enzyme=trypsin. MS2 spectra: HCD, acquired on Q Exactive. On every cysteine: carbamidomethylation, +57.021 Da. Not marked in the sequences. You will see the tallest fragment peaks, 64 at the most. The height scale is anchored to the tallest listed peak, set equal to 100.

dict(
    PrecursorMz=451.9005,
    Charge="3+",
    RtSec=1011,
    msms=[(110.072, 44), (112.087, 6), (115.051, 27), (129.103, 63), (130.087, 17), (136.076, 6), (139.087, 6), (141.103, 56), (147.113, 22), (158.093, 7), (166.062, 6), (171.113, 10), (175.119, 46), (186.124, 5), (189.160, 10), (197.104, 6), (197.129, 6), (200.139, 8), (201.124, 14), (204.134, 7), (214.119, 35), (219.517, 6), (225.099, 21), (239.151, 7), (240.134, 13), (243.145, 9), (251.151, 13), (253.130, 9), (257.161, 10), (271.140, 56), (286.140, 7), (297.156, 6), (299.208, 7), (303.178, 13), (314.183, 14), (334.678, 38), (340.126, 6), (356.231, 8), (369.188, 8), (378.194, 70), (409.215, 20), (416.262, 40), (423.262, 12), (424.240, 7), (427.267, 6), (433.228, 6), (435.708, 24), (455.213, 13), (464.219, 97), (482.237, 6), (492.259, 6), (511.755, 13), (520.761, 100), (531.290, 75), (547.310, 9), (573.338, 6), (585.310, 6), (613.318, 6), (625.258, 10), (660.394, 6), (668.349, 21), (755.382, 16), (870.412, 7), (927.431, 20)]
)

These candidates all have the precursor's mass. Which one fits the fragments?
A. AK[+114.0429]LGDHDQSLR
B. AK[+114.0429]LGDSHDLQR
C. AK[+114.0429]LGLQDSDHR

Best fit: B
Totals of matched b and y ions: 10 for A, 15 for B and 8 for C.

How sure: almost certain
Identified fragments: immonium H 110.072, immonium R-NH3 112.087, y1-NH3 158.093, LG internal 171.113, y1 175.119, SH-CO internal 197.104, SH internal 225.099, LGD internal 286.140, b2-NH3 297.156, y2 303.178, b2 314.183, y5++ 334.678, DSH internal 340.126, K[+114.0429]L internal 356.231, y6-H2O++ 369.188, y6++ 378.194, y3 416.262, b3 427.267, y7++ 435.708, y8-H2O++ 455.213, y8++ 464.219, y9-H2O++ 511.755, y9++ 520.761, y4 531.290, y5 668.349, y6 755.382, y7 870.412, y8 927.431